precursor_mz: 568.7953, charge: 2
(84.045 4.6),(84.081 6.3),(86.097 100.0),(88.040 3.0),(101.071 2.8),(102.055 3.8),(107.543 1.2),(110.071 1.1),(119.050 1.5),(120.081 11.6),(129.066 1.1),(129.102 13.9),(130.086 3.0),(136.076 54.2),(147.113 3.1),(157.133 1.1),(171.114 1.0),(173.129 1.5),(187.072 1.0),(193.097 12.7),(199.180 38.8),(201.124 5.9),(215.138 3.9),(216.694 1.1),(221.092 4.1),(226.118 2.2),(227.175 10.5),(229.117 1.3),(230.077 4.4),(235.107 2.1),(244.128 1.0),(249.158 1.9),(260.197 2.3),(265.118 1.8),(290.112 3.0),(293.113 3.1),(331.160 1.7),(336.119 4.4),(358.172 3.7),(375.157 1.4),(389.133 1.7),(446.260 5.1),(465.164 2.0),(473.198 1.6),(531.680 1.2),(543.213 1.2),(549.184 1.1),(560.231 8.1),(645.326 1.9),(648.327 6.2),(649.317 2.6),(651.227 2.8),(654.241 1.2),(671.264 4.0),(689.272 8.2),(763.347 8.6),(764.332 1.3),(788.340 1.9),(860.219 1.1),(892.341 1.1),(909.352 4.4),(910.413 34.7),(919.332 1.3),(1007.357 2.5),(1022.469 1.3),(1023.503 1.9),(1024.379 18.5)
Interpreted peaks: y1 +K (147.113) | y2 +L (260.197) | y4 +GE (446.260) | y7 +DSD (763.347) | y8 +F (910.413) | y9 +I (1023.503) | b2 +LI (227.175) | y1-H2O (129.102) | y1-NH3 (130.086) | a2 (199.180) | internal GE (187.072) | internal SDGE (389.133) | internal FDSD (465.164) | imm E-H2O (84.045) | imm K-NH3 (84.081) | imm L/I (86.097) | imm D (88.040) | imm E (102.055) | imm F (120.081)
Sequence: LIFDSDGELK (firm)
Mods: none | Share of listed intensity explained: 56% | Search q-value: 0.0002 | From protein: Six-hairpin glycosidase (Fjoh_4086, A5FCH4) | Position in protein: 508-517

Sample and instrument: Sample organism: Flavobacterium johnsoniae. Experimental condition: strain: CJ1827 (streptomycin-resistant derivative of ATCC 17061); material: cell lysate; medium: Casitone Yeast Extract (CYE); extract: anti-GFP co-immunoprecipitation after DSSO cross-linking. The protease here was trypsin. The instrument in this experiment was Q Exactive Plus. Note that fragments of known charge are reported as if singly charged.